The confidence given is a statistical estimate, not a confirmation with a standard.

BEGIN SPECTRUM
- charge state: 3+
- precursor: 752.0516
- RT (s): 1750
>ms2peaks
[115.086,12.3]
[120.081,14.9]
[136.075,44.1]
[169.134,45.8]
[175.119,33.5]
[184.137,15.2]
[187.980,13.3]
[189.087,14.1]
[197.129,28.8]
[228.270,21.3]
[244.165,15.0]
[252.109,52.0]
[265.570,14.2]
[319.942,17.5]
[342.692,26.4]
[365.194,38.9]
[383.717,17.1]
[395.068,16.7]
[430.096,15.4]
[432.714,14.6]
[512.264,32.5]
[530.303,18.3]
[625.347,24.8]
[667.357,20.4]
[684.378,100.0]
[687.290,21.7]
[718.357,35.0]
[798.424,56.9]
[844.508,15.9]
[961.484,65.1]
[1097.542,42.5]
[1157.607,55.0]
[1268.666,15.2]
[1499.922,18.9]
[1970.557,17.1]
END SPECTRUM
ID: [+57.0215]-GHLFLQTDQPVYNPGQQVR, 45% or GH[+57.0215]LFLQTDQPVYNPGQQVR, 30%
The peaks do not settle the modification site.
Matched peaks for the first candidate:
ion	m/z
y6	684.378
y8	961.484
y7	798.424
y10	1157.607
b2	252.109
int. PV-CO	169.134
imm. Y	136.075
b9	1097.542
b3	365.194
y1	175.119
b4	512.264
int. PV	197.129
y6++	342.692
b5	625.347
y6-NH3	667.357
y4	530.303
imm. F	120.081

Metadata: The protease used was trypsin. The mass spectrometer was Q Exactive.